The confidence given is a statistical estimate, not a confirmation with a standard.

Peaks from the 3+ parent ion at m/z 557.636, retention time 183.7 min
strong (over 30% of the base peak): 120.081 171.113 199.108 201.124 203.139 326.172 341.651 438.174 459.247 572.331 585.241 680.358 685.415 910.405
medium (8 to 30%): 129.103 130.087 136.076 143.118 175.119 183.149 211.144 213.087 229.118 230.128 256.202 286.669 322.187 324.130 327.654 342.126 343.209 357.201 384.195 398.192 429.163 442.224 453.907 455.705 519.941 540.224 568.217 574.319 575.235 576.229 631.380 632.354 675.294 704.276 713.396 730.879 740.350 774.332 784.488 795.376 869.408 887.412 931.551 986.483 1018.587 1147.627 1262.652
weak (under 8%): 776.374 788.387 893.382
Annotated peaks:
m/z 120.081: immonium F
m/z 171.113: int. PT-CO
m/z 175.119: y1
m/z 183.149: a2
m/z 199.108: int. PT
m/z 211.144: b2
m/z 213.087: int. PD
m/z 230.128: y3++
m/z 286.669: y4++
m/z 322.187: y2
m/z 343.209: y5++
m/z 429.163: int. PDES
m/z 442.224: y3-NH3
m/z 453.907: y11+++
m/z 459.247: y3
m/z 519.941: y13+++
m/z 572.331: y4
m/z 574.319: y9++
m/z 576.229: int. PDESF
m/z 675.294: int. PDESFV
m/z 680.358: y11++
m/z 685.415: y5
m/z 730.879: y12++
m/z 740.350: b7
m/z 784.488: y6
m/z 869.408: b8-H2O
m/z 887.412: b8
m/z 931.551: y7
m/z 986.483: b9
m/z 1018.587: y8
m/z 1147.627: y9
m/z 1262.652: y10
Interpretation: IPTPDESFVIIHFR
Conf.: confident
PTMs: none
Share of listed intensity explained: 55%
Backbone bonds with an ion: 13 of 13
Termini: one end was not made by the enzyme
Order taken from the database: none

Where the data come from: The sample: organism: Synechococcus; treatment: cyanophage infection. The proteins underwent trypsin digestion. Measured on Q Exactive (HCD).